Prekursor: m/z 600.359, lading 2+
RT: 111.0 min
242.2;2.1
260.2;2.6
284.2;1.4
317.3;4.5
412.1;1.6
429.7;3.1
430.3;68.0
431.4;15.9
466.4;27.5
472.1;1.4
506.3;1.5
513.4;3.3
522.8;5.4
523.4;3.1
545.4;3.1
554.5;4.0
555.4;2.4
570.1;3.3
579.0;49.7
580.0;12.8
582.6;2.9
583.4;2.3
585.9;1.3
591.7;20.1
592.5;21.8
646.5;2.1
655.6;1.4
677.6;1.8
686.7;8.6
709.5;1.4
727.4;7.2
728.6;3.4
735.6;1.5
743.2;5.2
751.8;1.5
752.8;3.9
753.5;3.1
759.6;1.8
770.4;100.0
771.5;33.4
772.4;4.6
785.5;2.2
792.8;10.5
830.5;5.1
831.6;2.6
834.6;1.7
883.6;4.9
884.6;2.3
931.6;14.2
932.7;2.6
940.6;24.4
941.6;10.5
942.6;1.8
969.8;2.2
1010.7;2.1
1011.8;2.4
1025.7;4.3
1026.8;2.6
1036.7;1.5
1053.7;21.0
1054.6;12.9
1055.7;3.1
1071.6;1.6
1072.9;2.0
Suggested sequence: [+43.0058]-AVRALTDLGIK
Certainty: fair
Fragment matches:
242.2;2.1 <y2-H2O>
260.2;2.6 <y2>
284.2;1.4 <n/a>
317.3;4.5 <y3>
412.1;1.6 <n/a>
429.7;3.1 <n/a>
430.3;68.0 <y4>
431.4;15.9 <y4 isotope>
466.4;27.5 <n/a>
472.1;1.4 <n/a>
506.3;1.5 <n/a>
513.4;3.3 <n/a>
522.8;5.4 <n/a>
523.4;3.1 <n/a>
545.4;3.1 <y5>
554.5;4.0 <b5>
555.4;2.4 <n/a>
570.1;3.3 <n/a>
579.0;49.7 <n/a>
580.0;12.8 <n/a>
582.6;2.9 <n/a>
583.4;2.3 <n/a>
585.9;1.3 <n/a>
591.7;20.1 <p-H2O++>
592.5;21.8 <n/a>
646.5;2.1 <y6>
655.6;1.4 <n/a>
677.6;1.8 <n/a>
686.7;8.6 <n/a>
709.5;1.4 <n/a>
727.4;7.2 <n/a>
728.6;3.4 <n/a>
735.6;1.5 <n/a>
743.2;5.2 <n/a>
751.8;1.5 <n/a>
752.8;3.9 <n/a>
753.5;3.1 <b7-NH3>
759.6;1.8 <n/a>
770.4;100.0 <b7>
771.5;33.4 <b7 isotope>
772.4;4.6 <n/a>
785.5;2.2 <n/a>
792.8;10.5 <n/a>
830.5;5.1 <y8>
831.6;2.6 <y8 isotope>
834.6;1.7 <n/a>
883.6;4.9 <b8>
884.6;2.3 <b8 isotope>
931.6;14.2 <n/a>
932.7;2.6 <n/a>
940.6;24.4 <b9>
941.6;10.5 <b9 isotope>
942.6;1.8 <n/a>
969.8;2.2 <n/a>
1010.7;2.1 <n/a>
1011.8;2.4 <n/a>
1025.7;4.3 <a10>
1026.8;2.6 <n/a>
1036.7;1.5 <n/a>
1053.7;21.0 <b10>
1054.6;12.9 <b10 isotope>
1055.7;3.1 <n/a>
1071.6;1.6 <n/a>
1072.9;2.0 <n/a>

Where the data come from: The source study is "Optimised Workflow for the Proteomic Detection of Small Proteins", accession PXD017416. Organism(s): Bacillus subtilis subsp. subtilis str. 168. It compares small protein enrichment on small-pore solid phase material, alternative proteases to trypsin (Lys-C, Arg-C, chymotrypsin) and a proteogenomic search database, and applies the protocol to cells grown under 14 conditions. Sample details: strain: 168 trp+; material: cells; extract: Lys-C digest; method: LTQ Orbitrap Elite, CID. Peptides were generated by digestion with trypsin. MS2 fragmentation method: CID. MS2 resolution: low (0.5 m/z tolerance).